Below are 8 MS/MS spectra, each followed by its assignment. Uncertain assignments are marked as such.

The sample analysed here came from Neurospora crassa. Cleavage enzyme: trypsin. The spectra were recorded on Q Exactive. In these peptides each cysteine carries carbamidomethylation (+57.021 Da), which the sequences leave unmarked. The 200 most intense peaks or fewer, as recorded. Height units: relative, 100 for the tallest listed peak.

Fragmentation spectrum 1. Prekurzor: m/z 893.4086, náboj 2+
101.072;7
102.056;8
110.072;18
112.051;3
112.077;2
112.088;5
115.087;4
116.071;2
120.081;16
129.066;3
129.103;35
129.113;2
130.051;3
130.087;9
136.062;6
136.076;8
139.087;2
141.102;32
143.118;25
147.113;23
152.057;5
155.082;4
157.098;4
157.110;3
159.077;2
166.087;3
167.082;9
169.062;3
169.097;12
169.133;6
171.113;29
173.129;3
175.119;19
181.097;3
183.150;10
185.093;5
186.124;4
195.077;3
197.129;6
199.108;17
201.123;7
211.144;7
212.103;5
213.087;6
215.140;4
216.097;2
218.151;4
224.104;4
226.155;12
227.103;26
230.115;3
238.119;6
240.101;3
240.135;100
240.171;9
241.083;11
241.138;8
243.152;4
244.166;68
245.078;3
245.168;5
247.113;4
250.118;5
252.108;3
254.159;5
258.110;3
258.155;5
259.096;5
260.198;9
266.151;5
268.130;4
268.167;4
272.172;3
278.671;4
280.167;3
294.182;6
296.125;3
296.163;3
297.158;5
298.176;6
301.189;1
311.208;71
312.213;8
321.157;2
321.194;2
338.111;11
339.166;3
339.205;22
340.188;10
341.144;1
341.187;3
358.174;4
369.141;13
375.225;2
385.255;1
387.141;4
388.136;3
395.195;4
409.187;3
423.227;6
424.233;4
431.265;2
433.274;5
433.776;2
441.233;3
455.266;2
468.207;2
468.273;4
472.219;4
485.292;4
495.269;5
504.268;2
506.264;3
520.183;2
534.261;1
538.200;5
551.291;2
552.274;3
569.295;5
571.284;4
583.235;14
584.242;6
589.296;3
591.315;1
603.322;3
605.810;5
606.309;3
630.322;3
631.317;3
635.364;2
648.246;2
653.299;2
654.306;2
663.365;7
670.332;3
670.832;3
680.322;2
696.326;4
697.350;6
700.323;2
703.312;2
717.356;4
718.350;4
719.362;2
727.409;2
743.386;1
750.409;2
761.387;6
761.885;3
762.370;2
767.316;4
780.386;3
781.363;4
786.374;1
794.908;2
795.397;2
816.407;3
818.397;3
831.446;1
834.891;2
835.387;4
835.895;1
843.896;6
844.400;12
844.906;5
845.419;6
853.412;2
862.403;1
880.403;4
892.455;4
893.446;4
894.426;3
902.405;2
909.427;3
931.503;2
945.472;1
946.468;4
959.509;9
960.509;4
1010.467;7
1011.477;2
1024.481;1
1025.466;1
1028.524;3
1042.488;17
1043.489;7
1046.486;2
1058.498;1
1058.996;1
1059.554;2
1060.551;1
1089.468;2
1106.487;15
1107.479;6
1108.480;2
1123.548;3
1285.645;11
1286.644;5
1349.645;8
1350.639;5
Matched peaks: Imm-Q 101.072 | Imm-E 102.056 | Imm-F 120.081 | y1-H2O 129.103 | y1-NH3 130.087 | a2 143.118 | y1 147.113 | b2 171.113 | y2-H2O 226.155 | b3-H3PO4 240.135 | b3-H3PO4 13C 241.138 | y2 244.166 | y2 13C 245.168 | b3 338.111 | b4-H3PO4 339.205 | internal-PEL 340.188 | y3-H2O 341.187 | internal-TQQ 358.174 | internal-PELT 441.233 | y4 506.264 | internal-QM[Oxidation]FD 538.200 | internal-PELTQ 569.295 | y5-CH4SO 589.296 | y5 653.299 | internal-PELTQQ 697.350 | y6-CH4SO 717.356 | y6 781.363 | y7-CH4SO 845.419 | y7 909.427 | y8-CH4SO 946.468 | y8 1010.467 | y8 13C 1011.477 | y9-CH4SO 1059.554 | y9-CH4SO 13C 1060.551 | y9 1123.548 | y11-CH4SO 1285.645 | y11-CH4SO 13C 1286.644 | y11 1349.645 | y11 13C 1350.639
Candidate: AVS[Phospho]VPELTQQM[Oxidation]FDPK, 99%
Neutral mass: 1784.803 Da; Stretches of unproven order: A1-V2, P5-E6, F12-D13

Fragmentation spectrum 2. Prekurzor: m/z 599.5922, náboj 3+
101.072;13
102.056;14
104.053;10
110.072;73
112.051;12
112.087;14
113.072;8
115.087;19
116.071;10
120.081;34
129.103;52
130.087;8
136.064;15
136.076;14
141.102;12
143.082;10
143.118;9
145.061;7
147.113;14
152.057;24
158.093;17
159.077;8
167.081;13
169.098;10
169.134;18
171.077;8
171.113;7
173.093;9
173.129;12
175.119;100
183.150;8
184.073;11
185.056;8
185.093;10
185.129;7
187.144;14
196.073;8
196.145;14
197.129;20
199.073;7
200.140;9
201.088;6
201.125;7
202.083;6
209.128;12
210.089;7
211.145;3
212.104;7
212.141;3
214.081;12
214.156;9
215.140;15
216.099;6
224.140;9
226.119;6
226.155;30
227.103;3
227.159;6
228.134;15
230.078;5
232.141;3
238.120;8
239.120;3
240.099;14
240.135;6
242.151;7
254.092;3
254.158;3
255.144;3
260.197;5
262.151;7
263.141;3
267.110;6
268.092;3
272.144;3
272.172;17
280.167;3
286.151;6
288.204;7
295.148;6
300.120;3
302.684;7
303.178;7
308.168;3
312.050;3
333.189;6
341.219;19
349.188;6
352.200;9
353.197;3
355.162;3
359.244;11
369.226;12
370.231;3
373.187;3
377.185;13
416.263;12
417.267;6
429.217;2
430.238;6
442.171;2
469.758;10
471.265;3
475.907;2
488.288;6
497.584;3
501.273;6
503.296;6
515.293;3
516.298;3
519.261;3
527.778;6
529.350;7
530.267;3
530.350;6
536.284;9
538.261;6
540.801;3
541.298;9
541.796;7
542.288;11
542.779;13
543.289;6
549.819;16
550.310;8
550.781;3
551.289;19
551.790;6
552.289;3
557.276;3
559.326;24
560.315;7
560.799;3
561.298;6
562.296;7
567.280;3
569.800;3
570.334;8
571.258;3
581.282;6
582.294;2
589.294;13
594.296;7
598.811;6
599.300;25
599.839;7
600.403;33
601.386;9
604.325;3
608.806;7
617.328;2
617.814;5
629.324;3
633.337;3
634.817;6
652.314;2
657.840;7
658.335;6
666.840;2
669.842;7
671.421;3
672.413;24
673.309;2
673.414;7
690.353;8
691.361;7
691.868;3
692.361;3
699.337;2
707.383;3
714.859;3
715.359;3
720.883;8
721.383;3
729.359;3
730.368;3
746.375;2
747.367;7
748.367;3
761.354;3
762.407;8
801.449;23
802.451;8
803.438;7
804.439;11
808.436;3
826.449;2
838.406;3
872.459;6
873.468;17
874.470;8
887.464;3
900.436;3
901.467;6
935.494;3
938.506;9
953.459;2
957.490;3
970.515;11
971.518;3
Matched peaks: Imm-Q 101.072 | Imm-E 102.056 | Imm-M 104.053 | Imm-H 110.072 | Imm-R-NH3 112.087 | b2 145.061 | y1-NH3 158.093 | y1 175.119 | b3-H3PO4 214.081 | y5++ 280.167 | y2 288.204 | y3 359.244 | y8++ 469.758 | y4-NH3 471.265 | y4 488.288 | y5-NH3 542.288 | y5-NH3 13C 543.289 | y5 559.326 | y10++ 562.296 | y11-H2O++ 617.328 | y11-NH3++ 617.814 | y12++ 669.842 | y6 672.413 | y6 13C 673.414 | y7 801.449 | y7 13C 802.451 | y8 938.506
Candidate: SGS[Phospho]M[Oxidation]SQNAHEIAEALR, 80%; alternatively S[Phospho]GSM[Oxidation]SQNAHEIAEALR, 10%
Too few site-determining ions to place the modification firmly.
Neutral mass: 1795.755 Da

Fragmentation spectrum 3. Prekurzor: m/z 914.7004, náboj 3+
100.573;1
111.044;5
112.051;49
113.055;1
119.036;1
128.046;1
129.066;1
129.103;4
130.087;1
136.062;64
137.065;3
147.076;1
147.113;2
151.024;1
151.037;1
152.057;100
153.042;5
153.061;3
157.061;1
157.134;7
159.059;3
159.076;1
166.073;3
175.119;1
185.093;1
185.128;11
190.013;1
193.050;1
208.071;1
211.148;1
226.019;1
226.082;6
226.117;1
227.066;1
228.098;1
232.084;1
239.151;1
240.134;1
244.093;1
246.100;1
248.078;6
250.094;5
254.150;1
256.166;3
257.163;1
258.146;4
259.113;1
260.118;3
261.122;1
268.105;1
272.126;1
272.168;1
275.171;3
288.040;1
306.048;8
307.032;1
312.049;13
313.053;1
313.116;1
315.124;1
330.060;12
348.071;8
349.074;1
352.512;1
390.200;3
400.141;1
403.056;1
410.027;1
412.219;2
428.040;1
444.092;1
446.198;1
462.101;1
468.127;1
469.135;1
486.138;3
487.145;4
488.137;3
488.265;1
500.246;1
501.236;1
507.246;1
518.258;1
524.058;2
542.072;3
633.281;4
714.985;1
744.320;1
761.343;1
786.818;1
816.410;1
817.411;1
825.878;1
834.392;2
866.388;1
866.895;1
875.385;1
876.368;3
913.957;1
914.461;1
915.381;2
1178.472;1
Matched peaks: y1-H2O 129.103 | y1-NH3 130.087 | y1 147.113 | a2 157.134 | b2 185.128 | b3 256.166 | y2-H2O 257.163 | y2-NH3 258.146 | y2 275.171 | y3 390.200 | b5-H2O 412.219 | y4-H2O 500.246 | y4-NH3 501.236 | y4 518.258 | y5 633.281 | y6-NH3 744.320 | y6 761.343 | y7 876.368
Candidate: ALASSSS[Phospho]PSSSSSSSSSSSQDQDQDQK, 20%; alternatively ALASSSSPSSSSSSSSSSS[Phospho]QDQDQDQK, 10%; alternatively ALASSSSPSSSSSSSSSS[Phospho]SQDQDQDQK, 10%; alternatively ALASSSSPSSSSSSSSS[Phospho]SSQDQDQDQK, 5%
Too few site-determining ions to place the modification firmly.
Neutral mass: 2741.079 Da

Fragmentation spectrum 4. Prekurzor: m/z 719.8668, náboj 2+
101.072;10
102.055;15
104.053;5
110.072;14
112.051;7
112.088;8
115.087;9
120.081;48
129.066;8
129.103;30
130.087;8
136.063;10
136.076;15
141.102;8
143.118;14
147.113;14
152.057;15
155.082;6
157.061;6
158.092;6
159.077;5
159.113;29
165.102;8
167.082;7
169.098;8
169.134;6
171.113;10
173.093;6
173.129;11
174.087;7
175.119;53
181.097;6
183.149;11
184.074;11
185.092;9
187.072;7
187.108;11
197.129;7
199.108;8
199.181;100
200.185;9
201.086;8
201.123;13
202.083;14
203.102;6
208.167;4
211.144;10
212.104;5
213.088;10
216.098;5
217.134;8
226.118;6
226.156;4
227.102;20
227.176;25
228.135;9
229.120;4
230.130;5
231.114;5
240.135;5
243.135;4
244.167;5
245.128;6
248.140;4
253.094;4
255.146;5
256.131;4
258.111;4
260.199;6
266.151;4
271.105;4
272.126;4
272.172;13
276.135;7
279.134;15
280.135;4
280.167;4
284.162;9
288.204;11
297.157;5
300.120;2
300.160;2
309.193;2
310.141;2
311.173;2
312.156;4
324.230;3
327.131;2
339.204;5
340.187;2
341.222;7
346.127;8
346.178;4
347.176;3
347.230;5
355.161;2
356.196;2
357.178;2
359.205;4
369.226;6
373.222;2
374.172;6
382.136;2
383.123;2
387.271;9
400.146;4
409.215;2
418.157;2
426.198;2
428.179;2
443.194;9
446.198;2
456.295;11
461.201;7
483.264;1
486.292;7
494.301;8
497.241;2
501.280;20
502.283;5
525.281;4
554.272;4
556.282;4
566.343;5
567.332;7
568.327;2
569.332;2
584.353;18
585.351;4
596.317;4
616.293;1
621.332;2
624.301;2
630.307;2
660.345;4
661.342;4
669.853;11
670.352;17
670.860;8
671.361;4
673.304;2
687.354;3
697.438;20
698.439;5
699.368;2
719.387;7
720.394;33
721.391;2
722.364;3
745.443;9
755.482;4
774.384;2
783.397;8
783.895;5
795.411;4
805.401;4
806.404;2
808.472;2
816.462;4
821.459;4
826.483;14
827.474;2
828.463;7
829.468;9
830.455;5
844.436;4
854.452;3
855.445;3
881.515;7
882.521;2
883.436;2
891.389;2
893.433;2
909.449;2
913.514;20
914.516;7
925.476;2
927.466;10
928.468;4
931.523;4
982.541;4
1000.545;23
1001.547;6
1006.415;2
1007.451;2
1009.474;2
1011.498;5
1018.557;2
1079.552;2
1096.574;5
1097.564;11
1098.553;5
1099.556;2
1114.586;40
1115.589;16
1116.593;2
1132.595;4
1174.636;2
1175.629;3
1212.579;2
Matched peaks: Imm-Q 101.072 | Imm-E 102.055 | Imm-R-NH3 112.088 | y1-NH3 158.092 | y1 175.119 | a2 199.181 | a2 13C 200.185 | b2 227.176 | y2 288.204 | b3 341.222 | y3 387.271 | internal-NSSE 418.157 | y4-H3PO4 456.295 | y8-H2O++ 497.241 | y4 554.272 | y5-H3PO4 584.353 | y5-H3PO4 13C 585.351 | y6-H3PO4 697.438 | y6-H3PO4 13C 698.439 | y6 795.411 | y7-H3PO4 826.483 | y8-H3PO4 913.514 | y8-H3PO4 13C 914.516 | y9-H3PO4 1000.545 | y9-H3PO4 13C 1001.547 | y8 1011.498 | y10-H3PO4 1114.586 | y10-H3PO4 13C 1115.589 | y10-H3PO4 13C2 1116.593 | y10 1212.579
Candidate: LINSSEIQS[Phospho]VLR, 99%
Neutral mass: 1437.719 Da; Stretches of unproven order: S5-E6, I7-Q8

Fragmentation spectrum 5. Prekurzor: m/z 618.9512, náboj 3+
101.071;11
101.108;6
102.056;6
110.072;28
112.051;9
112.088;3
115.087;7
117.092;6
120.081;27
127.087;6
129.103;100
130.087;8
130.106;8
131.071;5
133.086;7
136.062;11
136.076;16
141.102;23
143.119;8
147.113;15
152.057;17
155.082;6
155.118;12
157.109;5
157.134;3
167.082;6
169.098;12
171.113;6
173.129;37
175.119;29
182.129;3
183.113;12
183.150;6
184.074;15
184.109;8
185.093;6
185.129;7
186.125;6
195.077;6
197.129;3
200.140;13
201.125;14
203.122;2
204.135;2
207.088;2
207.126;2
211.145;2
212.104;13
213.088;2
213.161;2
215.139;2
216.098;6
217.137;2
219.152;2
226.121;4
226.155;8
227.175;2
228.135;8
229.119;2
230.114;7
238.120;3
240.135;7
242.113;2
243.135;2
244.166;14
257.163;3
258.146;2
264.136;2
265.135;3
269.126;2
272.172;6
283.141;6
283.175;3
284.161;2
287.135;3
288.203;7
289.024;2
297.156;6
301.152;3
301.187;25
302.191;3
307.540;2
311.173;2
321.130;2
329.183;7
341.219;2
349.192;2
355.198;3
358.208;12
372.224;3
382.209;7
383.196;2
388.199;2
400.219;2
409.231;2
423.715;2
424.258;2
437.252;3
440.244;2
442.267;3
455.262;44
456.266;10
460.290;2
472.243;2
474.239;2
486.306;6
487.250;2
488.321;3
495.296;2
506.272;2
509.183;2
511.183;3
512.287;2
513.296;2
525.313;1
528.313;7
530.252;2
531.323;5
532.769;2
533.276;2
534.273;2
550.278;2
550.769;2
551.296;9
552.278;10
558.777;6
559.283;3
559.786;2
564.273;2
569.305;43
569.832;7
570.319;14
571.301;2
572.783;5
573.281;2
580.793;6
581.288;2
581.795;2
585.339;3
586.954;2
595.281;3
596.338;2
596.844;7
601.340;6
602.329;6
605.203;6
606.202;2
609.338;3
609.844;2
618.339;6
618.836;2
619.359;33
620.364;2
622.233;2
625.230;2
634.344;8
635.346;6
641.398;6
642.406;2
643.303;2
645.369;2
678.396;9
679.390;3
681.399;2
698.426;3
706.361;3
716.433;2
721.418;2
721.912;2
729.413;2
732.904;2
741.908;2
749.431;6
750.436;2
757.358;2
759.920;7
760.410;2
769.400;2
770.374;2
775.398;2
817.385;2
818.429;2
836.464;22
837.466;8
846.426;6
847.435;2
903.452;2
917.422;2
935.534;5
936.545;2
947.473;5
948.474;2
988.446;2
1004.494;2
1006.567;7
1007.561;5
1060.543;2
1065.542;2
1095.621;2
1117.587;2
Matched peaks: a1 101.108 | Imm-R-NH3 112.088 | y1-H2O 157.109 | y1 175.119 | b2-H2O 182.129 | b2-NH3 183.113 | b2 200.140 | b5++ 228.135 | b4 358.208 | b5-H2O 437.252 | b5 455.262 | b5 13C 456.266
Candidate: KASAPSSNGDAAT[Phospho]GANISR, 25%; alternatively KASAPS[Phospho]SNGDAATGANISR, 15%; alternatively KASAPSS[Phospho]NGDAATGANISR, 10%; alternatively KAS[Phospho]APSSNGDAATGANISR, 5%
Too few site-determining ions to place the modification firmly.
Neutral mass: 1853.832 Da

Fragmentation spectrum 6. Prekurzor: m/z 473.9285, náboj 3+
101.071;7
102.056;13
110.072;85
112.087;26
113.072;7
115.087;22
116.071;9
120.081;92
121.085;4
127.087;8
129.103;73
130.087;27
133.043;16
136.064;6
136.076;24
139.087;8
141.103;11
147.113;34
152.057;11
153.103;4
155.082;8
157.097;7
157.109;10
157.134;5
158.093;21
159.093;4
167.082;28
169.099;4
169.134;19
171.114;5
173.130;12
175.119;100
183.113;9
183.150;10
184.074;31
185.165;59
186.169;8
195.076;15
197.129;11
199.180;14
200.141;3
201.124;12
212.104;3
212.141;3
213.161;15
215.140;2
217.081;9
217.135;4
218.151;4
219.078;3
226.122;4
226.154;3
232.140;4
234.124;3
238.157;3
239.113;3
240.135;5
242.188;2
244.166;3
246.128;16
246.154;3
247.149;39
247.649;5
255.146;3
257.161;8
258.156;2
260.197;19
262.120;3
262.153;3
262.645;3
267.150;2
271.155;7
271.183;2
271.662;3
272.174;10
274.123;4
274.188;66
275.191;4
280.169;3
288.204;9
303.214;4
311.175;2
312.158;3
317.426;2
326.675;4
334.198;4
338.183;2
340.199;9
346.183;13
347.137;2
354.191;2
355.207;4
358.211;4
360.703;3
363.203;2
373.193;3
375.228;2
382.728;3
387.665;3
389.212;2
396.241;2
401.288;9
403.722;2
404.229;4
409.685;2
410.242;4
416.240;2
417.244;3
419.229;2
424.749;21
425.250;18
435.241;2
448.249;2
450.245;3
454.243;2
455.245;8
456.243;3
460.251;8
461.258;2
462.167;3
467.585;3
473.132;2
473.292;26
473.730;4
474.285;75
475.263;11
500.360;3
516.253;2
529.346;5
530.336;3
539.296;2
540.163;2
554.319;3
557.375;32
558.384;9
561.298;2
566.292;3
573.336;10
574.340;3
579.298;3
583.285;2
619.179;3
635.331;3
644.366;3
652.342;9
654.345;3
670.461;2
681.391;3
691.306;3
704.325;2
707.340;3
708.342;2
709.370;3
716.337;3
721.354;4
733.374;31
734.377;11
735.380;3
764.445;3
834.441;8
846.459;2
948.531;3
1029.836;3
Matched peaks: Imm-Q 101.071 | Imm-R-NH3 112.087 | b3-H2O++ 120.081 | y1-H2O 157.109 | y1-NH3 158.093 | b2-NH3 169.099 | y1 175.119 | b3-NH3 240.135 | b3 257.161 | b6-H3PO4++ 262.645 | y2 288.204 | b7-H3PO4++ 326.675 | b4-H2O 340.199 | b4 358.211 | y3 401.288 | y4 500.360 | y5 557.375 | b7-H3PO4 652.342 | y6 670.461
Candidate: KGATPS[Phospho]QIGVILR, 90%; alternatively KGAT[Phospho]PSQIGVILR, 5%
Too few site-determining ions to place the modification firmly.
Neutral mass: 1418.764 Da; Stretches of unproven order: K1-A3, P5-Q7

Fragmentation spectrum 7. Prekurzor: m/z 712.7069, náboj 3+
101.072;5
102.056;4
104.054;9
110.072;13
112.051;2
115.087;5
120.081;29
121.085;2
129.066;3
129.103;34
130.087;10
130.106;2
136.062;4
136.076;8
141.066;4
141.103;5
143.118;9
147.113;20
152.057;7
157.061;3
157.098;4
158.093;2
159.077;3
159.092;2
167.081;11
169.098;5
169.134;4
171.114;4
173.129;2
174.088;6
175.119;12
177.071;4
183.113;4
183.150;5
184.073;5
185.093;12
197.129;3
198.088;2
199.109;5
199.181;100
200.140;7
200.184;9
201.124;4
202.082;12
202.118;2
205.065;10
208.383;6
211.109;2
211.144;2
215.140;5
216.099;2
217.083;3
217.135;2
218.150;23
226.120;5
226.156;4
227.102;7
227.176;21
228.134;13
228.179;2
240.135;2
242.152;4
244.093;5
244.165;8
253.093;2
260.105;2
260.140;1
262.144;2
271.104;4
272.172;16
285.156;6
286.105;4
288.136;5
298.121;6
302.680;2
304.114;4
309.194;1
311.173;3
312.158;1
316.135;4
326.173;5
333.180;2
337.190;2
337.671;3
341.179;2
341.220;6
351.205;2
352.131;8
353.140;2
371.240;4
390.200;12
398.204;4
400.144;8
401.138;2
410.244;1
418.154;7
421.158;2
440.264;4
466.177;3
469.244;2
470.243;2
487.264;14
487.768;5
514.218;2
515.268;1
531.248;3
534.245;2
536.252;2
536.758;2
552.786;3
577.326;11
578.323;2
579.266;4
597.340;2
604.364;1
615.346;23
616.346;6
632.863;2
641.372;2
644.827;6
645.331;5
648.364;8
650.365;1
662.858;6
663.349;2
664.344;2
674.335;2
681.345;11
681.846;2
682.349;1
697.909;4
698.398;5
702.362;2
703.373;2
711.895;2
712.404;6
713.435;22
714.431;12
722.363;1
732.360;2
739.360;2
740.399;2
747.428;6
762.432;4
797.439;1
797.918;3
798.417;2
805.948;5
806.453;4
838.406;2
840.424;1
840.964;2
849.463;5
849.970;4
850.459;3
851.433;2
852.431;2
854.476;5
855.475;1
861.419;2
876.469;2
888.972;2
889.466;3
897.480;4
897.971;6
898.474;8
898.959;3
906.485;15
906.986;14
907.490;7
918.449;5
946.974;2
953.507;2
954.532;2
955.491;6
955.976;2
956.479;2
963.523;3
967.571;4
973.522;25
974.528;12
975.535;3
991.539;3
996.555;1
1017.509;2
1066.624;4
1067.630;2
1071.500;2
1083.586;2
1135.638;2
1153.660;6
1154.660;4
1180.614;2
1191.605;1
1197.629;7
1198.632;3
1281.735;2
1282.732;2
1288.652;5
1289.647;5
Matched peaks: Imm-Q 101.072 | Imm-E 102.056 | y1-H2O 129.103 | y1-NH3 130.087 | y1-H2O 13C 130.106 | y1 147.113 | a2 199.181 | y2-H2O 200.140 | a2 13C 200.184 | y2-NH3 201.124 | y2 218.150 | b2 227.176 | b2 13C 228.179 | internal-GDA 244.093 | internal-SSE-H2O 286.105 | internal-SSE 304.114 | y3 333.180 | b3 341.220 | y4 390.200 | internal-PKGD 398.204 | b4-H2O 410.244 | internal-PKGDA 469.244 | y6-H2O 597.340 | y6 615.346 | y6 13C 616.346 | y12-H3PO4++ 641.372 | y12-H2O++ 681.345 | y12-H2O++ 13C 681.846 | y12-H2O++ 13C2 682.349 | y13-H3PO4++ 697.909 | y14-H3PO4++ 762.432 | y15-H3PO4++ 805.948 | y15-H3PO4++ 13C 806.453 | y16-H3PO4++ 849.463 | y16-H3PO4++ 13C 849.970 | y8-H3PO4 854.476 | y8-H3PO4 13C 855.475 | y17-H3PO4++ 906.485 | y17-H3PO4++ 13C 906.986 | y17-H3PO4++ 13C2 907.490 | y17-NH3++ 946.974 | y9-H3PO4 967.571 | y10-H3PO4 1066.624 | y10-H3PO4 13C 1067.630 | y11-H3PO4 1153.660 | y11-H3PO4 13C 1154.660 | y12-H3PO4 1281.735 | y12-H3PO4 13C 1282.732
Candidate: LINSSEIQSVLRT[Phospho]PKGDAK, 99%
Neutral mass: 2135.099 Da; Stretches of unproven order: S4-T13, P14-K15

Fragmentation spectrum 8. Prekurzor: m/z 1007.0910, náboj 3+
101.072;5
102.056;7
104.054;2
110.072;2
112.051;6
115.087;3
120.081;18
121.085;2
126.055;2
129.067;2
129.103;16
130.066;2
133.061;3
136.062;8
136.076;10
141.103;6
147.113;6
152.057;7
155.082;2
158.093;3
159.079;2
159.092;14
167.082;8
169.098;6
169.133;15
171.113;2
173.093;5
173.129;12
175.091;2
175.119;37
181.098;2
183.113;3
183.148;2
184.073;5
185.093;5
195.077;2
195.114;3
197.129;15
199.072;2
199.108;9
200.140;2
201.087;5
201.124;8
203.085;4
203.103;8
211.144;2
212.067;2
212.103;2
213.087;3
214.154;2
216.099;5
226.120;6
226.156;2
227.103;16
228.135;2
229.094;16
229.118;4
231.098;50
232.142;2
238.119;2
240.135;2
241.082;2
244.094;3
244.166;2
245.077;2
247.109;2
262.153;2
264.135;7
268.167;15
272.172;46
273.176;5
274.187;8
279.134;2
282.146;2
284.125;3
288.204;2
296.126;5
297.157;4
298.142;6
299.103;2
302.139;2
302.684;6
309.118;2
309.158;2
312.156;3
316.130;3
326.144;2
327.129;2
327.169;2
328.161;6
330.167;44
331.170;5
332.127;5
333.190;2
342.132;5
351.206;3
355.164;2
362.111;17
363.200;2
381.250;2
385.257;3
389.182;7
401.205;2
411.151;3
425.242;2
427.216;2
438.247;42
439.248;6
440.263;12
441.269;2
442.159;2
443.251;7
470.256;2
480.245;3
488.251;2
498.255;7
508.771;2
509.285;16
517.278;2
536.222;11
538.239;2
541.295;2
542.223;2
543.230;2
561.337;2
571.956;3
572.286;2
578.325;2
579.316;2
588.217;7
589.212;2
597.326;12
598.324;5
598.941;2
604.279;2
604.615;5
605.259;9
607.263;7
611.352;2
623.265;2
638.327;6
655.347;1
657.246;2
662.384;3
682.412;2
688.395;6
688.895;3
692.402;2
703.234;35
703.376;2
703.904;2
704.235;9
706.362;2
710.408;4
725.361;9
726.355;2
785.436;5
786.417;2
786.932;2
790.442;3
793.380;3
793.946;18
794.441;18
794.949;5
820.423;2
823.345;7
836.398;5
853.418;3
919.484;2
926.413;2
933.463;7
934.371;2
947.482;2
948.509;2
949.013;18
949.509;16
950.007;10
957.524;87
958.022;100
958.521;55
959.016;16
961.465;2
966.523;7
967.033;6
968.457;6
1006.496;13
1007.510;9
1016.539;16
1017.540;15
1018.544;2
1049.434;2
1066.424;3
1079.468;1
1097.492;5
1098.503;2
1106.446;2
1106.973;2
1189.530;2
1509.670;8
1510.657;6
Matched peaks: Imm-Q 101.072 | Imm-E 102.056 | y1-NH3 158.093 | Imm-W 159.092 | y1 175.119 | a2 203.103 | b2-H2O 213.087 | b2 231.098 | internal-PVA 268.167 | y2 272.172 | y2 13C 273.176 | internal-EAP 298.142 | b3-H2O 312.156 | b3 330.167 | b3 13C 331.170 | internal-PED 342.132 | internal-PPS[Phospho] 362.111 | internal-LPVA 381.250 | b4-H2O 425.242 | y8-H3PO4++ 427.216 | y4-H3PO4 438.247 | y4-H3PO4 13C 439.248 | b4 443.251 | y5-H3PO4 509.285 | y4 536.222 | internal-PEWE 542.223 | y5 607.263 | y6-H3PO4 638.327 | a7 682.412 | b7-H2O 692.402 | internal-PPS[Phospho]PED 703.234 | internal-PPS[Phospho]PED 13C 704.235 | b7 710.408 | y7-H3PO4 725.361 | y7 823.345 | y8-H3PO4 853.418 | y8-NH3 934.371 | y9 1066.424 | y10-H3PO4 1097.492 | y10-H3PO4 13C 1098.503 | y19-H3PO4++ 1106.446
Candidate: TEVLPVAPPS[Phospho]PEDPEWEDQSEAPS[Phospho]PR, 98%
Neutral mass: 3018.251 Da; Stretches of unproven order: T1-E2, P5-A7, P8-E17, D18-Q19, S20-E21, P23-S24